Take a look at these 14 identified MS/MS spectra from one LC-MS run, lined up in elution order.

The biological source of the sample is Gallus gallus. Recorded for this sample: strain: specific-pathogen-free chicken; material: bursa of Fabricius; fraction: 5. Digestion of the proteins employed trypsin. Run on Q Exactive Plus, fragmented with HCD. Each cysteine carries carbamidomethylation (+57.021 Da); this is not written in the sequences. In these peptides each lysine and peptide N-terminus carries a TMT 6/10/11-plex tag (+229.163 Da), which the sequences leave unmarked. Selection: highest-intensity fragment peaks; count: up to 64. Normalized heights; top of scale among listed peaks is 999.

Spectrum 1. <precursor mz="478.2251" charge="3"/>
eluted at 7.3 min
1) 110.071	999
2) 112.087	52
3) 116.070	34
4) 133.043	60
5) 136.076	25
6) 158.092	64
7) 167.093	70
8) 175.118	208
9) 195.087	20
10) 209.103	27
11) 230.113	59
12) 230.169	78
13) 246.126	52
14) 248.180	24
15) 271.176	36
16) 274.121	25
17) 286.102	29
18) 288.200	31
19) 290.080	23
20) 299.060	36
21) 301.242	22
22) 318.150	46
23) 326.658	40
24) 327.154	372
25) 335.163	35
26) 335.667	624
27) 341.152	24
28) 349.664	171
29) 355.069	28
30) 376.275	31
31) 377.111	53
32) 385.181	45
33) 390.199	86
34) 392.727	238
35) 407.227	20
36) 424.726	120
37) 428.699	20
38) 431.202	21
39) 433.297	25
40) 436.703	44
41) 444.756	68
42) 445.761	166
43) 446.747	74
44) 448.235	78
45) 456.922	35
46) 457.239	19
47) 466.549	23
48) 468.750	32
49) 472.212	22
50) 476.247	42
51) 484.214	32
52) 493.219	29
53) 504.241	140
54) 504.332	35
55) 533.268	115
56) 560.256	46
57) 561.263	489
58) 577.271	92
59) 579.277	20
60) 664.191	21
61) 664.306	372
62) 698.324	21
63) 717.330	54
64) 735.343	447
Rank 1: CNGHASECIR 0.99
Formula: C53[13C]4H94N19[15N]O19S2; Precursor error: -1.1 ppm; Precursor neutral mass: 1431.653 Da
Annotation: 110.071: imm H; 112.087: imm R-17; 133.043: imm C(cam); 158.092: y1-17; 167.093: GH-28 internal; 175.118: y1; 195.087: GH internal; 209.103: HA internal; 230.169: cleaved tag; 246.126: CI-28 internal; 271.176: y2-17; 274.121: CI internal; 288.200: y2; 290.080: EC internal; 341.152: b4-17(2+); 349.664: b4(2+); 377.111: SEC internal; 385.181: b5(2+); 390.199: b1; 428.699: b6(2+); 431.202: y3-17; 436.703: y7(2+); 448.235: y3; 476.247: a2; 484.214: b7-18(2+); 493.219: b7(2+); 504.241: b2; 533.268: a3; 561.263: b3; 577.271: y4; 664.306: y5; 698.324: b4; 717.330: y6-18; 735.343: y6

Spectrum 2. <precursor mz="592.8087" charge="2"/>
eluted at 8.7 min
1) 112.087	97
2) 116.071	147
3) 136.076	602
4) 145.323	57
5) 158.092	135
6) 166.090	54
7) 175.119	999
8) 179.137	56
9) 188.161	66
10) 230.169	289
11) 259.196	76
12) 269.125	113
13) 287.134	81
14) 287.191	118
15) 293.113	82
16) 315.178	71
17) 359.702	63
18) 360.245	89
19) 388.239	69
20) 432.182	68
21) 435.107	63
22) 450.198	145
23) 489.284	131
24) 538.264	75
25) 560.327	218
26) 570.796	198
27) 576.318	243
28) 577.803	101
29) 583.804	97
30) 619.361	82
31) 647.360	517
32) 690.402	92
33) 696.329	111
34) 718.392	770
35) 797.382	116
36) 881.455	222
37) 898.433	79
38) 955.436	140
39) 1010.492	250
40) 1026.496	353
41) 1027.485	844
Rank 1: GTTSAAYER 0.99
Formula: C47[13C]4H82N13[15N]O18; Precursor error: -0.6 ppm; Precursor neutral mass: 1183.603 Da
Annotation: 112.087: imm R-17; 136.076: imm Y; 158.092: y1-17; 175.119: y1; 230.169: cleaved tag; 259.196: a1; 287.134: y2-17; 287.191: b1; 293.113: YE internal; 360.245: a2; 388.239: b2; 450.198: y3-17; 489.284: b3; 538.264: y4; 576.318: b4; 583.804: p-18(2+); 619.361: a5; 647.360: b5; 690.402: a6; 696.329: y6; 718.392: b6; 797.382: y7; 881.455: b7; 898.433: y8; 1010.492: b8

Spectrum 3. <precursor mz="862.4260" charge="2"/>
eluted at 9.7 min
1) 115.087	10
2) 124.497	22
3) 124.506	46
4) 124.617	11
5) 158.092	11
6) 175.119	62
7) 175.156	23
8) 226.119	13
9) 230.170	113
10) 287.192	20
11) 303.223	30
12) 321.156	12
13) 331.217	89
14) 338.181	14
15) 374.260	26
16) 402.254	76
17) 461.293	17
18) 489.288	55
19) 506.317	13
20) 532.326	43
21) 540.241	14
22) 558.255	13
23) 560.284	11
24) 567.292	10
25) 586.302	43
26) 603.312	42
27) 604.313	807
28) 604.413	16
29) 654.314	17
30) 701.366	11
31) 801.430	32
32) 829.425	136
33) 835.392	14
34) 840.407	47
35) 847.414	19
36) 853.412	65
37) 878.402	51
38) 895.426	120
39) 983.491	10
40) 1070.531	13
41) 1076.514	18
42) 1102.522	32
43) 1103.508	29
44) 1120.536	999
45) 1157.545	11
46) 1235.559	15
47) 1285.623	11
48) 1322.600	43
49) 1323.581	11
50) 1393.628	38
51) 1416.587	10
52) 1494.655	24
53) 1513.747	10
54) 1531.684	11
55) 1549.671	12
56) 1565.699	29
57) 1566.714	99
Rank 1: TASDPQPGSSQTYR 0.99
Formula: C69[13C]4H115N20[15N]O27; Precursor error: -0.1 ppm; Precursor neutral mass: 1722.837 Da
Annotation: 158.092: y1-17; 175.119: y1; 226.119: PQ internal; 230.170: cleaved tag; 303.223: a1; 321.156: y2-17; 331.217: b1; 338.181: y2; 374.260: a2; 402.254: b2; 461.293: a3; 489.288: b3; 558.255: PGSSQT internal; 567.292: y4; 586.302: b4-18; 604.313: b4; 654.314: y5; 701.366: b5; 801.430: a6; 829.425: b6; 853.412: p-18(2+); 878.402: y8-17; 895.426: y8; 983.491: b8; 1070.531: b9; 1102.522: y10-18; 1103.508: y10-17; 1120.536: y10; 1235.559: y11; 1285.623: b11; 1322.600: y12; 1393.628: y13

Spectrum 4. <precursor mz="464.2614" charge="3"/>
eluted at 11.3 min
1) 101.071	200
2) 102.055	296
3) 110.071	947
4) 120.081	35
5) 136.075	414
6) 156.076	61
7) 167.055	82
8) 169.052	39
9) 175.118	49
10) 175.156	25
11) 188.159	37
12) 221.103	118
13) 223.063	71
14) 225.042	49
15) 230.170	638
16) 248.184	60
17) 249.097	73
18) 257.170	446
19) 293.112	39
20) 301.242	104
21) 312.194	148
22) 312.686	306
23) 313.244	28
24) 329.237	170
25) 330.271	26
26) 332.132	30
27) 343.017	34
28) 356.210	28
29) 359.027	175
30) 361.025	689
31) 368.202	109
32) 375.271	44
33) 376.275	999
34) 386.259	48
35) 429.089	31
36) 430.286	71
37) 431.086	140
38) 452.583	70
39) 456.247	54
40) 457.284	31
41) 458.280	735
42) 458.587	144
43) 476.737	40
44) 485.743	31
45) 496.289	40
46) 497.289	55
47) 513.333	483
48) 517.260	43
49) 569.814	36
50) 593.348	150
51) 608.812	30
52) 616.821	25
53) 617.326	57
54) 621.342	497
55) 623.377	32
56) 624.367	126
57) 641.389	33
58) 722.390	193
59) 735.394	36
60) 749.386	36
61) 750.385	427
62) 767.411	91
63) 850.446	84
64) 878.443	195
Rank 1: VEYEQHK 0.99
Formula: C57[13C]8H101N13[15N]2O18; Precursor error: -2.5 ppm; Precursor neutral mass: 1389.762 Da
Annotation: 101.071: imm Q; 102.055: imm E; 110.071: imm H; 136.075: imm Y; 230.170: cleaved tag; 257.170: y2(2+); 293.112: EY internal; 301.242: a1; 312.686: y3-17(2+); 329.237: b1; 376.275: y1; 430.286: a2; 458.280: b2; 458.587: p-17(3+); 513.333: y2; 593.348: a3; 621.342: b3; 623.377: y3-18; 624.367: y3-17; 641.389: y3; 722.390: a4; 750.385: b4; 850.446: a5; 878.443: b5

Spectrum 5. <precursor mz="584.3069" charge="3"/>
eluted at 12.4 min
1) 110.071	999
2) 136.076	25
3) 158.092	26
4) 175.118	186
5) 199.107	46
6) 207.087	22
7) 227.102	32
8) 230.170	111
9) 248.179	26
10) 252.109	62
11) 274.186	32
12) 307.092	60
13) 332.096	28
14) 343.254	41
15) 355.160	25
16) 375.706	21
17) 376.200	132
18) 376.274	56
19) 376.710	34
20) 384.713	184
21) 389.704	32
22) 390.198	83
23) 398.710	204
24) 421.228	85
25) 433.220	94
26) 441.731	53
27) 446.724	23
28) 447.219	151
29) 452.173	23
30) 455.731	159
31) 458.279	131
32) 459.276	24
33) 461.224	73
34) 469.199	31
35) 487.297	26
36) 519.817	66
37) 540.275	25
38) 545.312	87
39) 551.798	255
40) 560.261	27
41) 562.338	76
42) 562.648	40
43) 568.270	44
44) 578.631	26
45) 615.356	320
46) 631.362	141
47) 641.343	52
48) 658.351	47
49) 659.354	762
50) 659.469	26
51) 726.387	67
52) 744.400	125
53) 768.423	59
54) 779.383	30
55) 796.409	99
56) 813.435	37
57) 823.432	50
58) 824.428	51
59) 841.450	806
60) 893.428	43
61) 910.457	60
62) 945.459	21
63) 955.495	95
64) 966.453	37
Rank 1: LDSNHNPEGANVVR 0.99
Formula: C70[13C]4H120N23[15N]O25; Precursor error: +1.6 ppm; Precursor neutral mass: 1749.899 Da
Annotation: 110.071: imm H; 158.092: y1-17; 175.118: y1; 199.107: PE-28 internal; 227.102: PE internal; 230.170: cleaved tag; 252.109: NH internal; 274.186: y2; 343.254: b1; 355.160: PEGA internal; 389.704: b5-18(2+); 390.198: b5-17(2+); 398.710: b5(2+); 421.228: y8(2+); 446.724: b6-18(2+); 447.219: b6-17(2+); 455.731: b6(2+); 458.279: b2; 469.199: PEGAN internal; 487.297: y4; 545.312: b3; 560.261: b8-17(2+); 568.270: PEGANV internal; 578.631: p-17(3+); 615.356: y6; 631.362: a4; 641.343: b4-18; 659.354: b4; 726.387: y7-18; 744.400: y7; 768.423: a5; 779.383: b5-17; 796.409: b5; 823.432: y8-18; 824.428: y8-17; 841.450: y8; 893.428: b6-17; 910.457: b6; 955.495: y9

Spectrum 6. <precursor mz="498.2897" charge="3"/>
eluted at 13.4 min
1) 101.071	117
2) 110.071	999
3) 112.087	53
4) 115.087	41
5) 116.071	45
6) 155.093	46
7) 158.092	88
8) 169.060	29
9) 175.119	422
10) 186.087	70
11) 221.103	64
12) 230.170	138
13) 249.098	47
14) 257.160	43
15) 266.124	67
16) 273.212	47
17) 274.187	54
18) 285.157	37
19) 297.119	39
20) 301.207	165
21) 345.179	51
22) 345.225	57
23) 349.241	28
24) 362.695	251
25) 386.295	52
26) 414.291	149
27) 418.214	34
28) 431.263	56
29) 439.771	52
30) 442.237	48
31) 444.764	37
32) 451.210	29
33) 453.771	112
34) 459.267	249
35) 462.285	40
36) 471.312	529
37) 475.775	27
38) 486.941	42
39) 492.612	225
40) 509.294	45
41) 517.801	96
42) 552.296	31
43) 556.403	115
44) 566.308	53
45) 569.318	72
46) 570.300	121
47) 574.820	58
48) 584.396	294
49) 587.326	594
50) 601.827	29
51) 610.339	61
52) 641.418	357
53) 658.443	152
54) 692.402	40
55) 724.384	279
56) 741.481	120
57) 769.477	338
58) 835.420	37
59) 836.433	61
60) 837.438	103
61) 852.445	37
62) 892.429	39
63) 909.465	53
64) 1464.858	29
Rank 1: ALGLGQHQNAVR 0.99
Formula: C61[13C]4H110N21[15N]O18; Precursor error: -0.0 ppm; Precursor neutral mass: 1491.847 Da
Annotation: 101.071: imm Q; 110.071: imm H; 112.087: imm R-17; 158.092: y1-17; 175.119: y1; 186.087: GQ internal; 230.170: cleaved tag; 257.160: y2-17; 266.124: QH internal; 273.212: a1; 274.187: y2; 285.157: NAV internal; 301.207: b1; 345.225: y3; 362.695: y6(2+); 386.295: a2; 414.291: b2; 418.214: y7-17(2+); 442.237: y4-17; 444.764: b7-18(2+); 453.771: b7(2+); 459.267: y4; 471.312: b3; 492.612: p-17(3+); 517.801: b8(2+); 556.403: a4; 566.308: b9-17(2+); 570.300: y5-17; 574.820: b9(2+); 584.396: b4; 587.326: y5; 601.827: b10-17(2+); 610.339: b10(2+); 641.418: b5; 724.384: y6; 741.481: a6; 769.477: b6; 835.420: y7-17; 852.445: y7; 892.429: y8-17; 909.465: y8

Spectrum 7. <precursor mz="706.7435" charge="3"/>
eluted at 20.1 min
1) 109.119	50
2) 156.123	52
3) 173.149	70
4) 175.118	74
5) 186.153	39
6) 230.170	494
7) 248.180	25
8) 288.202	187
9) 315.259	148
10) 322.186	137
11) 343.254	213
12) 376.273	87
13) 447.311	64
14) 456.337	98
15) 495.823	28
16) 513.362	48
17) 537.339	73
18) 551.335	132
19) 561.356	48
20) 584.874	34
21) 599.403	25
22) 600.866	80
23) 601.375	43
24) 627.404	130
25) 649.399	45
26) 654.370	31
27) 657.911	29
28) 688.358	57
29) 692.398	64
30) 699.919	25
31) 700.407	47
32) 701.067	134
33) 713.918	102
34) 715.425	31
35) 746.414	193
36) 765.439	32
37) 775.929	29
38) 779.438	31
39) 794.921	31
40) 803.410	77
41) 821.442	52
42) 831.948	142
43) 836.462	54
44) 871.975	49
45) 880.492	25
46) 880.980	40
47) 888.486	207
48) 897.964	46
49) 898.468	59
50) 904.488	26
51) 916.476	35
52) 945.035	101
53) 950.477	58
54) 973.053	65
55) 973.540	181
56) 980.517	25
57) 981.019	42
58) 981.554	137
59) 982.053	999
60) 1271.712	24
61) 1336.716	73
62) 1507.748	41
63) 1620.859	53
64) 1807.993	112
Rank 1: ILGNPSKEEMNAK 0.99
Formula: C84[13C]12H163N20[15N]3O27S; Precursor error: -1.7 ppm; Precursor neutral mass: 2117.209 Da
Annotation: 230.170: cleaved tag; 315.259: a1; 343.254: b1; 376.273: y1; 447.311: y2; 456.337: b2; 513.362: b3; 561.356: y3; 584.874: b7(2+); 599.403: a4; 627.404: b4; 649.399: b8(2+); 654.370: y7(2+); 692.398: y4; 701.067: p-17(3+); 713.918: b9(2+); 746.414: y9(2+); 779.438: b10(2+); 794.921: y10-17(2+); 821.442: y5; 831.948: y11(2+); 836.462: b11(2+); 871.975: b12(2+); 888.486: y12(2+); 950.477: y6

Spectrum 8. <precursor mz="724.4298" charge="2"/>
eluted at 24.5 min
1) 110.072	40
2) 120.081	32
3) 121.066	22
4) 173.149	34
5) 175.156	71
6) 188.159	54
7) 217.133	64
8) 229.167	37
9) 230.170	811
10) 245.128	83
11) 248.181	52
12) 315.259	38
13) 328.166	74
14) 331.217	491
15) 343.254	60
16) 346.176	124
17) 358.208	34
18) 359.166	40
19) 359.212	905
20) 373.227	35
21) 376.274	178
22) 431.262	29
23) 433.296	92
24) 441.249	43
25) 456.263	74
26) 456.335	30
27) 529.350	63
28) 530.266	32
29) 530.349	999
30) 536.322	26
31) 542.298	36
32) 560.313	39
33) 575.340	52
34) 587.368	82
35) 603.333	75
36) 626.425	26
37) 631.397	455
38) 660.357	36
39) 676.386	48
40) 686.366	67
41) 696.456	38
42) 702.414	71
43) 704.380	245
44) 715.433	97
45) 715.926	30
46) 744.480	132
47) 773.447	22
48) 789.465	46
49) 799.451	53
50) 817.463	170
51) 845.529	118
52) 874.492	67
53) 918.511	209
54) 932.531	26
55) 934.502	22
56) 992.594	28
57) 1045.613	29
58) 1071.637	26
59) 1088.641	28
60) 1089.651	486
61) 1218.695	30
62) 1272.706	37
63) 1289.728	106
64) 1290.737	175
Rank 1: EPFTITPGK 0.99
Formula: C62[13C]8H112N12[15N]2O18; Precursor error: -2.6 ppm; Precursor neutral mass: 1446.845 Da
Annotation: 120.081: imm F; 217.133: PF-28 internal; 230.170: cleaved tag; 245.128: PF internal; 328.166: PFT-18 internal; 331.217: a1; 346.176: PFT internal; 359.212: b1; 376.274: y1; 433.296: y2; 456.263: b2; 530.349: y3; 536.322: y8-18(2+); 575.340: a3; 603.333: b3; 631.397: y4; 676.386: a4; 686.366: b4-18; 704.380: b4; 744.480: y5; 789.465: a5; 799.451: b5-18; 817.463: b5; 845.529: y6; 918.511: b6; 992.594: y7; 1071.637: y8-18; 1089.651: y8

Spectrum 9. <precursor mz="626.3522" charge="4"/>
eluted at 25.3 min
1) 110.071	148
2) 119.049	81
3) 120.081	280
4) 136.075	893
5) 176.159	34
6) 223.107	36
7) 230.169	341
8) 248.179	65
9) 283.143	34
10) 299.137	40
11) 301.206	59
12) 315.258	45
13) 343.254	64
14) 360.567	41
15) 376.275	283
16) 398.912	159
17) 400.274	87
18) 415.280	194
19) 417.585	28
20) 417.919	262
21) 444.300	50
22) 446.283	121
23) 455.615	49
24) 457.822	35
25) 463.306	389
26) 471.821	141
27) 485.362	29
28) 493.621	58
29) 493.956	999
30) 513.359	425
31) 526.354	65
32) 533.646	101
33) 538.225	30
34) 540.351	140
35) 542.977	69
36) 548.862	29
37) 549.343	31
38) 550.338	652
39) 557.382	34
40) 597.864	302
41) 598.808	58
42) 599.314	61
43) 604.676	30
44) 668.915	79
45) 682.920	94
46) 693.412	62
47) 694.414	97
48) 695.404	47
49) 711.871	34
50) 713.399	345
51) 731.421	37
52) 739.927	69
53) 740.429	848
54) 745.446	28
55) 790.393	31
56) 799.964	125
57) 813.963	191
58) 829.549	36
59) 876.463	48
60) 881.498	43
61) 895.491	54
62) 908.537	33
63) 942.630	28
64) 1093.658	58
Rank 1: IKEIHDGLDFYYSSK 0.99
Formula: C108[13C]12H183N22[15N]3O32; Precursor error: +0.9 ppm; Precursor neutral mass: 2501.380 Da
Annotation: 110.071: imm H; 120.081: imm F; 136.075: imm Y; 230.169: cleaved tag; 315.258: a1; 343.254: b1; 360.567: b5(3+); 376.275: y1; 398.912: b6(3+); 415.280: b3(2+); 417.919: b7(3+); 446.283: y2-17; 455.615: b8(3+); 463.306: y2; 471.821: b4(2+); 493.956: b9(3+); 540.351: b5(2+); 542.977: b10(3+); 550.338: y3; 597.864: b6(2+); 682.920: b8(2+); 713.399: y4; 731.421: b9-18(2+); 740.429: b9(2+); 813.963: b10(2+); 829.549: b3; 876.463: y5; 895.491: b11(2+); 942.630: b4

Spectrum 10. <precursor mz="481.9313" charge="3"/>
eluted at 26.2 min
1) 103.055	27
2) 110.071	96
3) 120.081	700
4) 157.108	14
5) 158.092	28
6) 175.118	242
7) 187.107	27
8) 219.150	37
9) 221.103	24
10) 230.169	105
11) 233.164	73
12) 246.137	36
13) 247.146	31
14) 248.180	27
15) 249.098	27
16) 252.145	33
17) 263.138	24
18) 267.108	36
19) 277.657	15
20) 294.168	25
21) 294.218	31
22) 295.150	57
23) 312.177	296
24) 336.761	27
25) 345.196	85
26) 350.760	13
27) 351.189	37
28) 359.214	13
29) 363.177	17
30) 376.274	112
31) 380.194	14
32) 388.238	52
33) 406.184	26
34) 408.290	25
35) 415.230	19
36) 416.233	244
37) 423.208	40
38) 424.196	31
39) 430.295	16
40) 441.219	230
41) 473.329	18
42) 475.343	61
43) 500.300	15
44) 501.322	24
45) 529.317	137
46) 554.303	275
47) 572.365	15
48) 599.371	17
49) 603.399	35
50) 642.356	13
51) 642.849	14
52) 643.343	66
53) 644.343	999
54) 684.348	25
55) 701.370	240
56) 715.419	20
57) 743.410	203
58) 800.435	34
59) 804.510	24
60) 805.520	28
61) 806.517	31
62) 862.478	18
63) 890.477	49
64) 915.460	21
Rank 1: DALDVFIEHR 0.99
Formula: C62[13C]4H103N16[15N]O19; Precursor error: +0.0 ppm; Precursor neutral mass: 1442.772 Da
Annotation: 110.071: imm H; 120.081: imm F; 157.108: y1-18; 158.092: y1-17; 175.118: y1; 219.150: VF-28 internal; 230.169: cleaved tag; 247.146: VF internal; 249.098: EH-18 internal; 267.108: EH internal; 277.657: y4(2+); 294.168: y2-18; 295.150: y2-17; 312.177: y2; 345.196: b1; 351.189: y5(2+); 380.194: IEH internal; 388.238: a2; 416.233: b2; 423.208: y3-18; 424.196: y3-17; 441.219: y3; 501.322: a3; 529.317: b3; 554.303: y4; 644.343: b4; 684.348: y5-17; 701.370: y5; 715.419: a5; 743.410: b5; 800.435: y6; 862.478: a6; 890.477: b6; 915.460: y7

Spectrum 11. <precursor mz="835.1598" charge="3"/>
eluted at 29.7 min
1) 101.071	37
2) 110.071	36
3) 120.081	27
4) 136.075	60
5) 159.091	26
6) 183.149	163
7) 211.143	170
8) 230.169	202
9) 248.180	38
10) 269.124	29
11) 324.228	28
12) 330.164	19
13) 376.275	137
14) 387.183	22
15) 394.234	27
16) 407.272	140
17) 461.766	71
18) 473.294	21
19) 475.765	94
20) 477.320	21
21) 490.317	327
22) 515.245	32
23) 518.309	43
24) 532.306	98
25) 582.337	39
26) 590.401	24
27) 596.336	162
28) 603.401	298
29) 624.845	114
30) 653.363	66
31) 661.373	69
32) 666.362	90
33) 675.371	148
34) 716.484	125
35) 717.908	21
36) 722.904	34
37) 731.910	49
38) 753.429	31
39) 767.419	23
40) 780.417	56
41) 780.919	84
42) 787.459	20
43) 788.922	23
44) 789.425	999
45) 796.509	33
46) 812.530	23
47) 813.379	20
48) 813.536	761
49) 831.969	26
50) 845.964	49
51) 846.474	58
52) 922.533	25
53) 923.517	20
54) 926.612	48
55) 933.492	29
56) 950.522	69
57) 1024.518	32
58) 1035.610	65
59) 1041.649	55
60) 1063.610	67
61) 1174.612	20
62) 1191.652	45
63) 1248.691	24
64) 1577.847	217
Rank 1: RVTNSYIQGTLDIPLINK 0.99
Formula: C107[13C]8H193N27[15N]2O32; Precursor error: +0.0 ppm; Precursor neutral mass: 2502.458 Da
Annotation: 101.071: imm Q; 136.075: imm Y; 183.149: IP-28 internal; 211.143: IP internal; 230.169: cleaved tag; 324.228: IPL internal; 330.164: TLD internal; 376.275: y1; 387.183: GTLD internal; 394.234: b5(2+); 407.272: y5(2+); 473.294: y2-17; 475.765: b6(2+); 490.317: y2; 532.306: b7(2+); 596.336: b8(2+); 603.401: y3; 624.845: b9(2+); 666.362: b10-18(2+); 675.371: b10(2+); 716.484: y4; 722.904: b11-18(2+); 731.910: b11(2+); 780.417: b12-18(2+); 780.919: b12-17(2+); 787.459: b5; 789.425: b12(2+); 796.509: y5-17; 813.536: y5; 845.964: b13(2+); 922.533: a6; 926.612: y6; 933.492: b6-17; 950.522: b6; 1035.610: a7; 1041.649: y7; 1063.610: b7; 1248.691: b9; 1577.847: b12

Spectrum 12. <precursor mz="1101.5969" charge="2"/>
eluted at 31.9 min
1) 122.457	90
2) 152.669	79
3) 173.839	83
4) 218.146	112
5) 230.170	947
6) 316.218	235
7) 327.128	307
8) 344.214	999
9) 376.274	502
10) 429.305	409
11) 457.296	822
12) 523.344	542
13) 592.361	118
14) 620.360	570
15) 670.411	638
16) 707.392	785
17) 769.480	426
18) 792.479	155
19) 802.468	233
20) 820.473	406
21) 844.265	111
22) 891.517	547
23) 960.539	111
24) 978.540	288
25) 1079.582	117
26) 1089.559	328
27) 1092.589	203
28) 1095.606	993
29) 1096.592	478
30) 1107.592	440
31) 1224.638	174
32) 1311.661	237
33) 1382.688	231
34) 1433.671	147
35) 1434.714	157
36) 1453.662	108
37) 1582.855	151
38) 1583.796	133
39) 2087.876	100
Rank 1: NIYSLASEPNDVFFK 0.99
Formula: C97[13C]8H158N20[15N]2O29; Precursor error: +0.8 ppm; Precursor neutral mass: 2201.179 Da
Annotation: 230.170: cleaved tag; 316.218: a1; 327.128: PND internal; 344.214: b1; 376.274: y1; 429.305: a2; 457.296: b2; 523.344: y2; 592.361: a3; 620.360: b3; 670.411: y3; 707.392: b4; 769.480: y4; 792.479: a5; 802.468: b5-18; 820.473: b5; 891.517: b6; 960.539: b7-18; 978.540: b7; 1089.559: b8-18; 1092.589: p-18(2+); 1095.606: y7; 1107.592: b8; 1224.638: y8; 1311.661: y9; 1382.688: y10; 1582.855: y12

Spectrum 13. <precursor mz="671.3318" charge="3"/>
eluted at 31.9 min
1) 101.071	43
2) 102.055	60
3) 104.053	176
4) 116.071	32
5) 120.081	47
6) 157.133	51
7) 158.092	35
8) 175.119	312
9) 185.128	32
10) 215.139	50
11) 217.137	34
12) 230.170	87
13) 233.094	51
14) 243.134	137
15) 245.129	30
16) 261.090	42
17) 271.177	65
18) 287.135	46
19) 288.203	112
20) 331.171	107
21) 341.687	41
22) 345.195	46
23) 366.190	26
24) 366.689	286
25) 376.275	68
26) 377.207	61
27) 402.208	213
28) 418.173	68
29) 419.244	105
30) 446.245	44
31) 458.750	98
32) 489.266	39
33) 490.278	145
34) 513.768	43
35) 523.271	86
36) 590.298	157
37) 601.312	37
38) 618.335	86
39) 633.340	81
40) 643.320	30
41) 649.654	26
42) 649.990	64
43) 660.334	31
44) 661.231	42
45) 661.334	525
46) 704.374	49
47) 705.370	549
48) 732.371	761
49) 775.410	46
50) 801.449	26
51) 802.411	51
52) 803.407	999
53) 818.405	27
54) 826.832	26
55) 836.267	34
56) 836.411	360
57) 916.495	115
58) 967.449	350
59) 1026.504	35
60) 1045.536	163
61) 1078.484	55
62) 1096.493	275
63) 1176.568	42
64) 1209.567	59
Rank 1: DTSGAAALEMMSQAMIR 0.99
Formula: C79[13C]4H143N22[15N]O28S3; Precursor error: -0.2 ppm; Precursor neutral mass: 2010.974 Da
Annotation: 101.071: imm Q; 102.055: imm E; 104.053: imm M; 157.133: AL-28 internal; 158.092: y1-17; 175.119: y1; 185.128: AL internal; 215.139: LE-28 internal; 217.137: MI-28 internal; 230.170: cleaved tag; 233.094: EM-28 internal; 243.134: LE internal; 245.129: MI internal; 261.090: EM internal; 271.177: y2-17; 287.135: SQA internal; 288.203: y2; 345.195: b1; 418.173: MSQA internal; 419.244: y3; 446.245: b2; 490.278: y4; 590.298: b4; 601.312: y5-17; 618.335: y5; 633.340: a5; 643.320: b5-18; 661.334: b5; 704.374: a6; 705.370: y6; 732.371: b6; 775.410: a7; 803.407: b7; 818.405: y7-18; 836.411: y7; 916.495: b8; 967.449: y8; 1045.536: b9; 1078.484: y9-18; 1096.493: y9; 1176.568: b10; 1209.567: y10

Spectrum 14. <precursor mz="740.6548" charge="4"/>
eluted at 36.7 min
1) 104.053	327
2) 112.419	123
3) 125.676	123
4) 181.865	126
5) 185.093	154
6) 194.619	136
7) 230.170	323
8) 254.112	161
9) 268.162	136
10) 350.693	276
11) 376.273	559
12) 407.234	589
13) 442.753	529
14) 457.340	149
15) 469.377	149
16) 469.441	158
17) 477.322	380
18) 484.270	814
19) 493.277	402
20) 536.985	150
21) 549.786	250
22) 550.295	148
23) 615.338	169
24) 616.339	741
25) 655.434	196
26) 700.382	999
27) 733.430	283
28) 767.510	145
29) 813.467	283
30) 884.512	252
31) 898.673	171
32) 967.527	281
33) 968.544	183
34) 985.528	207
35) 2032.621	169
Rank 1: AAAQELATMLLSMPAPSSVQQQTK 0.90
Formula: C122[13C]8H221N31[15N]2O40S2; Precursor error: -0.8 ppm; Precursor neutral mass: 2958.590 Da
Annotation: 104.053: imm M; 185.093: PS internal; 230.170: cleaved tag; 376.273: y1; 477.322: y2; 616.339: y9(2+); 700.382: b5; 733.430: y4; 813.467: b6; 884.512: b7; 967.527: b8-18; 968.544: b8-17